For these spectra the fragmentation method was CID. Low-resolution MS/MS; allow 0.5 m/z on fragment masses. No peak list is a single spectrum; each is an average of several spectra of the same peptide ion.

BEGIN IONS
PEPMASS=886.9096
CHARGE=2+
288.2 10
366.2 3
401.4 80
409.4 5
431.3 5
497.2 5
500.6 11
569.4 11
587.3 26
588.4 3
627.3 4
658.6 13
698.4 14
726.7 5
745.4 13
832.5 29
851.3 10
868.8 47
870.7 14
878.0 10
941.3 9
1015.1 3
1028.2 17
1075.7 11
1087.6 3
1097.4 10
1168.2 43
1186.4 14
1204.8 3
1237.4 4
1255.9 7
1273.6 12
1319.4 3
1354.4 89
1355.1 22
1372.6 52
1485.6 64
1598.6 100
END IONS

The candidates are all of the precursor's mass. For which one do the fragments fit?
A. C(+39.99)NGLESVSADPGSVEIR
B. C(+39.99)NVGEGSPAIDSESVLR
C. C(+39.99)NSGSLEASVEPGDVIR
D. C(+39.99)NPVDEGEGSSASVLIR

C(+39.99)NPVDEGEGSSASVLIR, option D. Matched b and y ions per candidate: 3 for A, 4 for B, 3 for C and 19 for D.

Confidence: 99%
Ions assigned: 288.2 is y2, 401.4 is y3, 500.6 is y4, 587.3 is y5, 658.6 is y6, 745.4 is y7, 832.5 is y8, 1075.7 is y11, 1204.8 is y12, 698.4 is b6, 941.3 is b9, 1028.2 is b10, 1186.4 is b12, 1273.6 is b13, 1372.6 is b14, 1485.6 is b15, 1598.6 is b16, 1097.4 is b11-H2O, 1354.4 is b14-H2O, 1087.6 is a11, 569.4 is b5 or y5-H2O, 878.0 is precursor-H2O^2+, 588.4 is y5 isotope